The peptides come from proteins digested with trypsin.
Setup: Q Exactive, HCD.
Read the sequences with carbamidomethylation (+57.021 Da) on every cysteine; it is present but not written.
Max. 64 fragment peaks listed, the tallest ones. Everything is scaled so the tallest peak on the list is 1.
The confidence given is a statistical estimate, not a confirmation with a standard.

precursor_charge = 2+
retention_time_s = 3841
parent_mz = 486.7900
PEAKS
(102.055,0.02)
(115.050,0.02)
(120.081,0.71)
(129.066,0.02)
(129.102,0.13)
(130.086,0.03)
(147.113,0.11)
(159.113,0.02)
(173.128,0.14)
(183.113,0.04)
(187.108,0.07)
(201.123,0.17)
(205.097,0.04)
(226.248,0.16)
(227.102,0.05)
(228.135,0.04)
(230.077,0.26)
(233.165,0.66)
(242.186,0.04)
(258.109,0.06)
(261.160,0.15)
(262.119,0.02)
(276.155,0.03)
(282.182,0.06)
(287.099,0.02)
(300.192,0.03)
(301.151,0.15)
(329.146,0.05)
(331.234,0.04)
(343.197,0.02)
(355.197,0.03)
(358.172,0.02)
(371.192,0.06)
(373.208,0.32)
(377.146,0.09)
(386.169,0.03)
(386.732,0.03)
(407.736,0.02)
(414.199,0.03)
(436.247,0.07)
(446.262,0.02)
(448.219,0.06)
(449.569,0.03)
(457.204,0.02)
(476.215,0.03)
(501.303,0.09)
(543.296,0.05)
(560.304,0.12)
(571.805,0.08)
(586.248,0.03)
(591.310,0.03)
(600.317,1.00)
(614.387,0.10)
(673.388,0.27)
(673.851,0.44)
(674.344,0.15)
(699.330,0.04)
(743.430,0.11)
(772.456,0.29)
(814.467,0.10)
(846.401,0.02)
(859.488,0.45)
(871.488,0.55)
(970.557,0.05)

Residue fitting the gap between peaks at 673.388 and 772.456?
With a residue mass of 99.068, valine (V) matches the gap of 99.068.

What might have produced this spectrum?
ISVLNDALK, 99%

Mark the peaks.
y1+ (147.113) | y3+ (331.234) | y4+ (446.262) | y5+ (560.304) | y6+ (673.388) | y7+ (772.456) | y7++ (386.732) | y8+ (859.488) | b2+ (201.123) | b3+ (300.192) | y1-H2O+ (129.102) | y1-NH3+ (130.086) | y2-H2O+ (242.186) | b2-H2O+ (183.113) | b3-H2O+ (282.182) | a2+ (173.128) | internal-LNDA (414.199)
Likely also present: LFGGDVGAELKPEK (3+), giving b2+ (261.160) | y2+ (276.155) | y3+ (373.208) | y4+ (501.303) | y5+ (614.387) | y6+ (743.430) | y7+ (814.467) | b9+ (846.401) | y8+ (871.488) | y9+ (970.557)